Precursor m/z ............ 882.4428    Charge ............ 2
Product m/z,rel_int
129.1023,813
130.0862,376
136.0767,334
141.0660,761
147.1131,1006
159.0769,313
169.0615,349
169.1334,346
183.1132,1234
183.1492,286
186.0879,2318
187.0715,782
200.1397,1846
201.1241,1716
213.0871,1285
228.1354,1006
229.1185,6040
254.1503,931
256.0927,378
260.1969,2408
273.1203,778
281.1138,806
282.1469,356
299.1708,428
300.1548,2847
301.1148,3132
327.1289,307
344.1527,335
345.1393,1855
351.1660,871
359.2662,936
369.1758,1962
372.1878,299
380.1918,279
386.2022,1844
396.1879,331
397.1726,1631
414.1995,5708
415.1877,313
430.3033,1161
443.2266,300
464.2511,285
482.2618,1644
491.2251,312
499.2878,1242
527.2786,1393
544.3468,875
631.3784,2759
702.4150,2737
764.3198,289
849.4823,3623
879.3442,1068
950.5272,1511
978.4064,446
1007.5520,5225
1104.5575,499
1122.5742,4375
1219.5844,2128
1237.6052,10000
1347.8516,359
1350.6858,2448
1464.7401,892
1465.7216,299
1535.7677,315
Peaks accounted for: 147.11 (y1), 260.20 (y2), 359.27 (y3), 430.30 (y4), 544.35 (y5), 631.38 (y6), 702.42 (y7), 849.48 (y8), 950.53 (y9), 1007.55 (y10), 1122.57 (y11), 1237.61 (y12), 1350.69 (y13), 1464.74 (y14), 1535.77 (y15), 229.12 (b2), 300.15 (b3), 414.20 (b4), 527.28 (b5), 129.10 (y1-H2O), 130.09 (y1-NH3), 1104.56 (y11-H2O), 1219.58 (y12-H2O), 282.15 (b3-H2O), 396.19 (b4-H2O), 397.17 (b4-NH3), 201.12 (a2), 386.20 (a4), 499.29 (a5), 141.07 (GT-H2O internal), 159.08 (GT internal), 186.09 (AN internal), 187.07 (DA internal), 200.14 (NI-CO internal), 228.14 (NI internal), 273.12 (ASN internal), 299.17 (ANI internal), 301.11 (DAN internal), 372.19 (SNAV internal)
Best candidate: IDANIDDGTFASNAVLK - 99%
Modifications: none | Theoretical neutral mass: 1762.8737 Da | Mass error: -1.5 ppm | Intensity explained: 82% | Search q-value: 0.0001 | Species: Verticillium dahliae | Measured neutral mass: 1762.871 Da | Residues the ladder does not order: I1-D2

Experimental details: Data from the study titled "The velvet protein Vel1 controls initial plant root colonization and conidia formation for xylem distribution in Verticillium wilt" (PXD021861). The sample was obtained from Verticillium dahliae JR2. Experimental condition: strain: JR2; material: mycelium; medium: potato dextrose medium; time: 72 h growth; extract: GFP-Trap affinity pull-down. Proteins were subjected to digestion with trypsin. Instrument | Q Exactive HF. Fragment peaks have been charge-reduced to 1+ wherever their charge could be determined.